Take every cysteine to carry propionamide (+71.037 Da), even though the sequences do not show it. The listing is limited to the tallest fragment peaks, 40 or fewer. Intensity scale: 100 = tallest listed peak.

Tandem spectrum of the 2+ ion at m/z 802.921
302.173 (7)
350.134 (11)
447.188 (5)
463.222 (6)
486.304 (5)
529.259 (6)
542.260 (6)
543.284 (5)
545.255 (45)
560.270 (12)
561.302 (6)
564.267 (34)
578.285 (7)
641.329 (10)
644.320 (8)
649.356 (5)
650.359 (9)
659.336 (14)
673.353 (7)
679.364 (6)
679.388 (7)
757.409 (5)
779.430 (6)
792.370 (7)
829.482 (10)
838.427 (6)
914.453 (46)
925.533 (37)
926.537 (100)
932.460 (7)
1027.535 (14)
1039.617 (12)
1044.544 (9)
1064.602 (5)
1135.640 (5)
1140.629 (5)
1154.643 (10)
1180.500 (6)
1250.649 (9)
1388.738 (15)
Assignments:
545.255  y5
644.320  y6 +V
757.409  y7 +L
1044.544  y9 +LC
561.302  b5
Call: IVNSFLCLVPDDAK, highly likely, 90%
Modifications: only the fixed ones | Molecular formula: C72H117N17O22S | Matched intensity: 14% | Cleavages seen: 4 of 13 | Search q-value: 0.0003 | From protein: FHF complex subunit HOOK interacting protein 2A (FHIP2A, Q5W0V3) | Location: 568-581 | Taxon: Homo sapiens | Residues the ladder does not order: I1-F5, L6-C7, P10-K14

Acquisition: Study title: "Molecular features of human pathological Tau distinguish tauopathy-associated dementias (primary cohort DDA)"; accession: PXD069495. The sample analysed here came from Homo sapiens. Experimental condition: material: cerebral cortex; clinical group: chronic traumatic encephalopathy; extract: sarkosyl-insoluble fraction. Proteolysis: trypsin. Acquired on timsTOF Pro.